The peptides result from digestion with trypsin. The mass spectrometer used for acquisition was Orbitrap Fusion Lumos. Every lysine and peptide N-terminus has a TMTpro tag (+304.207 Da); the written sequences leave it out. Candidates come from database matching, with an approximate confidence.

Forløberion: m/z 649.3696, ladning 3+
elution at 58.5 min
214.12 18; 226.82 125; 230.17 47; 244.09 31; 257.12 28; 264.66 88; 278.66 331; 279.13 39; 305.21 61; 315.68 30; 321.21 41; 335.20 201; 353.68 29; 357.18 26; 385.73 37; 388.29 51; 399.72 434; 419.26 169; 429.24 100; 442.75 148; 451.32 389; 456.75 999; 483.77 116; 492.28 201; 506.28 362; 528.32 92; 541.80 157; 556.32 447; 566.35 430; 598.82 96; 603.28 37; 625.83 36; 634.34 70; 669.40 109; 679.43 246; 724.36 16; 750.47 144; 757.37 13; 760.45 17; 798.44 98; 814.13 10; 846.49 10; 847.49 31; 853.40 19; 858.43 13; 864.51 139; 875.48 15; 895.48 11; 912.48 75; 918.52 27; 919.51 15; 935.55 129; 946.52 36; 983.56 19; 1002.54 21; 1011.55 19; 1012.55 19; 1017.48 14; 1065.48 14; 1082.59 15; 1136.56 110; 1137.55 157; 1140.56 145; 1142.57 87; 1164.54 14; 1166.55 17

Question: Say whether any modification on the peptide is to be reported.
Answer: No reportable modification.

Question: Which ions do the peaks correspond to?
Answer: 214.12 -> int. NV; 244.09 -> int. EN; 257.12 -> int. ANA; 278.66 -> b2++; 305.21 -> intact tag; 335.20 -> b3++; 357.18 -> int. LEN; 399.72 -> b4++; 419.26 -> b1; 451.32 -> y1; 456.75 -> b5++; 506.28 -> b6++; 528.32 -> a2; 541.80 -> b7++; 556.32 -> b2; 566.35 -> y2; 598.82 -> b8++; 625.83 -> b9-NH3++; 634.34 -> b9++; 669.40 -> b3; 679.43 -> y3; 750.47 -> y4; 798.44 -> b4; 846.49 -> y5-H2O; 847.49 -> y5-NH3; 864.51 -> y5; 912.48 -> b5; 918.52 -> y6-NH3; 935.55 -> y6; 983.56 -> a6; 1011.55 -> b6; 1012.55 -> b6 isotope; 1082.59 -> b7

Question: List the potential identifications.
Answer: NHLENVANALDK
Assignment confidence: 0.99
Lower-ranked matches: none close

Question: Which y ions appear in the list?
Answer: y1, y2, y3, y4, y5 and y6.

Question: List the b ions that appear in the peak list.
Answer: b1, b2, b3, b4, b5, b6, b7, b8 and b9.

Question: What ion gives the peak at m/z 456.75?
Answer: For m/z 456.75, the assignment is b5++: the first 5 residues (NHLEN), charge 2+.